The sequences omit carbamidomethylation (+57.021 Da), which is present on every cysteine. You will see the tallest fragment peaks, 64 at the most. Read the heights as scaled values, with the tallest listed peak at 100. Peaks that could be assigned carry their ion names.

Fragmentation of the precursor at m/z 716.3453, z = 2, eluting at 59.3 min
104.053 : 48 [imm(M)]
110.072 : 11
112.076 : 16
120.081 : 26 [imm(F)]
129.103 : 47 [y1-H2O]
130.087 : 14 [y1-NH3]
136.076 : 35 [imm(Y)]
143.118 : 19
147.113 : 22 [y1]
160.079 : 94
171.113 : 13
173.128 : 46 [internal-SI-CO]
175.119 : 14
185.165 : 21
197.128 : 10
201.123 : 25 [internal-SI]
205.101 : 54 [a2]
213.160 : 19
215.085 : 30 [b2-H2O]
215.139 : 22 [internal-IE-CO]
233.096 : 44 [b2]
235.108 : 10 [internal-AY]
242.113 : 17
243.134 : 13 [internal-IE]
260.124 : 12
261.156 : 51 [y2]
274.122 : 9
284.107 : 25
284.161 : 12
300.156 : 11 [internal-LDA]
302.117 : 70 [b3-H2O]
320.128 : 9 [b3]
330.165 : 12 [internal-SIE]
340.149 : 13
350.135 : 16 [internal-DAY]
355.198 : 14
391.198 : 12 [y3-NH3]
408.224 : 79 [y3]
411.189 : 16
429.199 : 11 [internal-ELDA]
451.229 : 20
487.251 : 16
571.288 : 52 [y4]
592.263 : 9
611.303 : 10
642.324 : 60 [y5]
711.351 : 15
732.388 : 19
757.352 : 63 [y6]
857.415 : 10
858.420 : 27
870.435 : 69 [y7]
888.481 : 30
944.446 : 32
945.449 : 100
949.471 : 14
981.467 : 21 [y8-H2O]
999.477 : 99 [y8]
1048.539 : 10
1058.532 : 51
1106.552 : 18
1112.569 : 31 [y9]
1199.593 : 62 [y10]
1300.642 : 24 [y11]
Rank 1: MTSIELDAYFNK - almost certain
Mods: none
Explained intensity: 62%
Bond coverage: 11 of 11
Order taken from the database: none

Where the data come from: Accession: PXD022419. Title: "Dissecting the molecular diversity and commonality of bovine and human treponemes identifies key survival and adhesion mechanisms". Sample conditions: organism: Treponema phagedenis; material: cell pellet. Proteins were proteolysed with trypsin. These spectra were measured on Q Exactive.